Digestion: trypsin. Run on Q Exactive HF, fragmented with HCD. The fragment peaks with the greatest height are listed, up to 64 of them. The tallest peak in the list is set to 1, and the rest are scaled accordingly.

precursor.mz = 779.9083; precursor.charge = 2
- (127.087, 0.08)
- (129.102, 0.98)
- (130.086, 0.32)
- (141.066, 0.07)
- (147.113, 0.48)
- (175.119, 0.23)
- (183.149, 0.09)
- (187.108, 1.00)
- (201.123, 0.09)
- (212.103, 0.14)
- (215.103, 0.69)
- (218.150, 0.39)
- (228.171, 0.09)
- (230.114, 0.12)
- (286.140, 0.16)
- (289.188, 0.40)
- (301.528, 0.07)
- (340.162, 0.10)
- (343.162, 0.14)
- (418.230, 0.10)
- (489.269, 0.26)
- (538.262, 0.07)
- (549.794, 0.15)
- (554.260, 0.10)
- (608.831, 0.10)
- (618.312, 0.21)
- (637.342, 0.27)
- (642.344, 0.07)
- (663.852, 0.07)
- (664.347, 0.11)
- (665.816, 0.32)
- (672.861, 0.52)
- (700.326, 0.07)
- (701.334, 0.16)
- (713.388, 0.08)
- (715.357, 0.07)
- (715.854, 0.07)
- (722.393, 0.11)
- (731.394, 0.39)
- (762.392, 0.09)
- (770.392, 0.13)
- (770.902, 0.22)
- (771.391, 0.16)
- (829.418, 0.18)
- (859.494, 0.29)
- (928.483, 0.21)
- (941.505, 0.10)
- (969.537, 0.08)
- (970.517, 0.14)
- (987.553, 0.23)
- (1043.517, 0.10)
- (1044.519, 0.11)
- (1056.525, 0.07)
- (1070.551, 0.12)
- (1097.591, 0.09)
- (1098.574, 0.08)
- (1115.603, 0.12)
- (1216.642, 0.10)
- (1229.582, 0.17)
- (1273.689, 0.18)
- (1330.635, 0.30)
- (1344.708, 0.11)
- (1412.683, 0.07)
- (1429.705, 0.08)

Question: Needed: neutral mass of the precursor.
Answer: That works out to 1557.802 Da: (m/z − 1.00728) × 2.

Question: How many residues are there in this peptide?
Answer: 15 residues.

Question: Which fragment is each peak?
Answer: y1-H2O at 129.102; y1-NH3 at 130.086; y1 at 147.113; a2 at 187.108; y2-NH3 at 201.123; int(TQ-H2O) at 212.103; b2 at 215.103; y2 at 218.150; int(TQ) at 230.114; b3 at 286.140; y3 at 289.188; b4 at 343.162; y4 at 418.230; y5 at 489.269; y10-NH3^2 at 549.794; b6-H2O at 554.260; y11^2 at 608.831; y6 at 618.312; y12^2 at 637.342; y13-H2O^2 at 663.852; y13-NH3^2 at 664.347; y13^2 at 672.861; b7 at 700.326; y7-H2O at 713.388; y14^2 at 722.393; y7 at 731.394; precursor-H2O^2 at 770.902; precursor-NH3^2 at 771.391; y8 at 859.494; b9 at 941.505; y9-H2O at 969.537; y9-NH3 at 970.517; y9 at 987.553; b10 at 1070.551; y10-H2O at 1097.591; y10-NH3 at 1098.574; y10 at 1115.603; y11 at 1216.642; y12 at 1273.689; y13 at 1344.708

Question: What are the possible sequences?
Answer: DVAGTQQKLEAEAAK
Probability correct: 99%
Lower-ranked matches: none in contention
Further peaks fit a co-eluting peptide: KVTGEDVKYSFER, 2+, precursor 779.40. Ions: y1 at 175.119; b2 at 228.171; y4 at 538.262; y6 at 829.418; y7 at 928.483; y8 at 1043.517; y10 at 1229.582; y11 at 1330.635; y12 at 1429.705